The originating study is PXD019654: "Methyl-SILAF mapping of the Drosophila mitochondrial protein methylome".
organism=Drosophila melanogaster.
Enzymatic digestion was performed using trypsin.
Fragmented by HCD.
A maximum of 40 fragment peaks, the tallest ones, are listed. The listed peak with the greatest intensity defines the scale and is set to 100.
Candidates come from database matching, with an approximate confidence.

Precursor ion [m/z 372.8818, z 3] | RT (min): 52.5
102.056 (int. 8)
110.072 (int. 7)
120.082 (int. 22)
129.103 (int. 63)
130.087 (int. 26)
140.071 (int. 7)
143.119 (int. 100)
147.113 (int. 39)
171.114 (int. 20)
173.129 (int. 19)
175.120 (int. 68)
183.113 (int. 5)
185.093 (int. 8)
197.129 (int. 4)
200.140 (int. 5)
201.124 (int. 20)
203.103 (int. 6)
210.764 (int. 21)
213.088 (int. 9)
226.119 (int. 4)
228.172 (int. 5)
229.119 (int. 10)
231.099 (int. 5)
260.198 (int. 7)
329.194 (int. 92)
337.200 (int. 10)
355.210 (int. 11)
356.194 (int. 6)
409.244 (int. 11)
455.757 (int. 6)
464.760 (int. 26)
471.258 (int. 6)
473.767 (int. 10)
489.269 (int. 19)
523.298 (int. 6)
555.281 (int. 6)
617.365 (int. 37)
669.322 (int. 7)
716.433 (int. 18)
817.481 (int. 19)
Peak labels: 147.113 -> y1 +K; 260.198 -> y2 +L; 489.269 -> y4 +DN; 617.365 -> y5 +K; 716.433 -> y6 +V; 817.481 -> y7 +T; 409.244 -> y7 2+; 473.767 -> y8 2+ +E; 523.298 -> y9 2+ +V; 171.114 -> b2 +AV; 129.103 -> y1-H2O; 130.087 -> y1-NH3; 471.258 -> y4-H2O; 464.760 -> y8-H2O 2+; 143.119 -> a2; 173.129 -> int TV-CO; 183.113 -> int TV-H2O; 201.124 -> int TV; 203.103 -> int ET-CO; 213.088 -> int ET-H2O; 228.172 -> int VK; 229.119 -> int VE; 231.099 -> int ET; 102.056 -> Imm-E
Best match: AVETVKDNLK (prob. 99%)
Modifications: none
Molecular formula: C48H85N13O17
Theoretical neutral mass: 1115.6186 Da
Backbone bonds with an ion: 8 of 9
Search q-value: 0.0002
Protein match: Heat shock protein 60A (Hsp60A, O02649)
Protein positions: 143-152
Protein's organism: Drosophila melanogaster
Measured neutral mass: 1115.624 Da
Specificity: one end was not made by the enzyme
Order taken from the database: D7-N8